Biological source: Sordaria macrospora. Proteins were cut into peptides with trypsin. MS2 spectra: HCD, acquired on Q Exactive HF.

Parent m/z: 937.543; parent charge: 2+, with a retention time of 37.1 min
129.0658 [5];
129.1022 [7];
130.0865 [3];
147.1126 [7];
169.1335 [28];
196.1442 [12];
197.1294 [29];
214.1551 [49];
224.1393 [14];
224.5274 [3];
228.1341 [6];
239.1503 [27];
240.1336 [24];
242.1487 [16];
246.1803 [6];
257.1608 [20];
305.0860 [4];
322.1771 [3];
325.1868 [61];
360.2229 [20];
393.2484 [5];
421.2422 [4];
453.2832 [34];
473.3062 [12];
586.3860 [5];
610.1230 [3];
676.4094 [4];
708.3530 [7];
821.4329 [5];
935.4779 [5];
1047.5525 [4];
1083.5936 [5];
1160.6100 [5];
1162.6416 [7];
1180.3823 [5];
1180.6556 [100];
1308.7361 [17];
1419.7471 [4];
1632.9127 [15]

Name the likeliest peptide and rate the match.
QIPVQKPGPDEVLINVK
ID confidence: high

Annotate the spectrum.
{"129.1022": "y1-H2O", "130.0865": "y1-NH3", "147.1126": "y1", "169.1335": "int. PV-CO", "197.1294": "int. PV", "214.1551": "a2", "224.1393": "b2-H2O", "228.1341": "int. VQ", "242.1487": "b2", "246.1803": "y2", "257.1608": "int. QK", "322.1771": "b3-NH3", "325.1868": "int. PVQ", "360.2229": "y3", "421.2422": "b4-NH3", "453.2832": "int. PVQK", "473.3062": "y4", "586.3860": "y5", "676.4094": "b6-H2O", "1083.5936": "y10", "1162.6416": "y11-H2O", "1180.6556": "y11", "1308.7361": "y12", "1632.9127": "y15"}

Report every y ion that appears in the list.
y1, y2, y3, y4, y5, y10, y11, y12 and y15.

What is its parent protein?
alcohol dehydrogenase (SMACR_02442, A0A8S8ZTK0), residues 26 to 42.

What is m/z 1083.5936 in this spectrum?
The annotation at m/z 1083.5936 is y10, which stands for the last 10 residues (GPDEVLINVK), charge 1+.

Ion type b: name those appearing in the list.
b2.